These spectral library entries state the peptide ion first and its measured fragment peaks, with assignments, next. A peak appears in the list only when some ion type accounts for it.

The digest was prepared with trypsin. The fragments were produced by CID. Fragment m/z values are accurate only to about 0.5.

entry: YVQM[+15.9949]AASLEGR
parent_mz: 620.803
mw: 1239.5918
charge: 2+
232.03[40] <y2>
235.11[33] <a2>
263.03[28] <b2>
361.04[51] <y3>
391.01[29] <b3>
474.14[50] <y4>
489.52[184] <y9^2>
521.25[1000] <b4-NH3>
522.21[125] <b4-NH3 isotope>
538.00[26] <b4>
561.04[118] <y5>
609.10[51] <b5>
611.88[210] <p-H2O^2>
632.15[111] <y6>
633.09[33] <y6 isotope>
680.07[56] <b6>
681.02[23] <b6 isotope>
703.12[57] <y7>
704.13[28] <y7 isotope>
767.09[25] <b7>
Certainty: 99%